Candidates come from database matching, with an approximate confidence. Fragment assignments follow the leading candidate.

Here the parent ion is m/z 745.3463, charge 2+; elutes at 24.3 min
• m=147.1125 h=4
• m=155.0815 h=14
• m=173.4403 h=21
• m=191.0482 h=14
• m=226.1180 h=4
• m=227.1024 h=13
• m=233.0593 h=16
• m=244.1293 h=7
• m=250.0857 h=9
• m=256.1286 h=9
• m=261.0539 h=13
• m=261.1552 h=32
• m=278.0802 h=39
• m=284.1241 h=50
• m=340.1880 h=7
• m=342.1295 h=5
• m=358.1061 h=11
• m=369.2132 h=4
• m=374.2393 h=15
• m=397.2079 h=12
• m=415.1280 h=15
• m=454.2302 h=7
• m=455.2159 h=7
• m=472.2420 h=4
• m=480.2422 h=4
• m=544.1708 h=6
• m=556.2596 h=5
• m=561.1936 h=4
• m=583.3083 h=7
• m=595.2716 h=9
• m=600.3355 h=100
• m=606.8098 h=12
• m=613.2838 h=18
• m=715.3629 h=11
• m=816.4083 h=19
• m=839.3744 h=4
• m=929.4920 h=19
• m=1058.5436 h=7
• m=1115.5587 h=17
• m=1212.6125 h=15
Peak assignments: y1 at 147.1125, PG internal at 155.0815, PE internal at 227.1024, y2-17 at 244.1293, a2 at 250.0857, b2-17 at 261.0539, y2 at 261.1552, b2 at 278.0802, PGE internal at 284.1241, PEI internal at 340.1880, DPE internal at 342.1295, b3-17 at 358.1061, y3 at 374.2393, PGEL internal at 397.2079, b4-17 at 415.1280, PEIN internal at 454.2302, DPEI internal at 455.2159, b5-17 at 544.1708, b5 at 561.1936, y5-17 at 583.3083, y5 at 600.3355, y11^2 at 606.8098, PGELTD internal at 613.2838, y6 at 715.3629, y7 at 816.4083, y8 at 929.4920, y9 at 1058.5436, y10 at 1115.5587, y11 at 1212.6125
Putative IDs: {"M[Dioxidation]NPGELTDPEINK": "90%"}
Modified residues: dioxidation on M1 | Bonds covered: 10 of 12 | Neutral mass: 1488.678 Da | Order taken from the database: M1-N2, P9-E10

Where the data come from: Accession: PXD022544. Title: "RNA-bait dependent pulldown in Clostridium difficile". The sample originates from Clostridioides difficile 630. Conditions of this sample: strain: 630; material: cell lysate; extract: RNA-bait pull-down eluate (streptavidin beads). The sample was digested using trypsin. Fragmentation was carried out by HCD, with Orbitrap Fusion as the instrument.